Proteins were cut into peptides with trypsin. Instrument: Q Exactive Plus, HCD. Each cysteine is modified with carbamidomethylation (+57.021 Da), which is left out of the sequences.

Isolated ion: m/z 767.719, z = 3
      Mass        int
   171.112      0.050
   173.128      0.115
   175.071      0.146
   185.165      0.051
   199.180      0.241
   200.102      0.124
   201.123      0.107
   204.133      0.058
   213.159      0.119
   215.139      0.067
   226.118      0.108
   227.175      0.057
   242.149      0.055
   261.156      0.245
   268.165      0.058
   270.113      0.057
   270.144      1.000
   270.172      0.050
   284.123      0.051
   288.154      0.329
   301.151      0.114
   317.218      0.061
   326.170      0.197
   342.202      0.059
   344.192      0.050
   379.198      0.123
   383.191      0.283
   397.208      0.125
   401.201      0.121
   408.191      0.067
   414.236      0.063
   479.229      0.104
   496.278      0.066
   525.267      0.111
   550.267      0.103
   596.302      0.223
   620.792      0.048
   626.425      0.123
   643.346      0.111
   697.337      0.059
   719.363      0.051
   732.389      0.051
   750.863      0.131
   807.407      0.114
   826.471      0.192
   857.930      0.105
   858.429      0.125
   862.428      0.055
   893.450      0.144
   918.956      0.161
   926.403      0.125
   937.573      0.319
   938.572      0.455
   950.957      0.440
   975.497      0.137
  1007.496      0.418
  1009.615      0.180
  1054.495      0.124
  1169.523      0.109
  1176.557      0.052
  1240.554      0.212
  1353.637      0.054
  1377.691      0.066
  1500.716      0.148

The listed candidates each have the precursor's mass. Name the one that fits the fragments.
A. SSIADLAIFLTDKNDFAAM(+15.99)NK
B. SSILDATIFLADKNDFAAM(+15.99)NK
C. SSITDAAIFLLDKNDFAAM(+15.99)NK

B, sequence SSILDATIFLADKNDFAAM(+15.99)NK. Tally of matched b and y ions: 12 for A, 20 for B and 11 for C.

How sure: secure
Identified fragments:
- int. SI-CO, 173.13
- b2, 175.07
- int. IL-CO, 199.18
- int. SI, 201.12
- int. TI, 215.14
- int. IL, 227.18
- y2, 261.16
- b3-H2O, 270.14
- b3, 288.15
- int. ILD, 342.20
- y3-CH4SO, 344.19
- int. LDAT, 401.20
- y3, 408.19
- y4, 479.23
- y5, 550.27
- y11++, 620.79
- y6, 697.34
- y13++, 750.86
- y14++, 807.41
- y15++, 857.93
- y15++ isotope, 858.43
- y16++, 893.45
- y17-CH4SO++, 918.96
- y8, 926.40
- y17++, 950.96
- y18-CH4SO++, 975.50
- y18++, 1007.50
- y9, 1054.50
- y10, 1169.52
- y11, 1240.55
- y12, 1353.64
- y13, 1500.72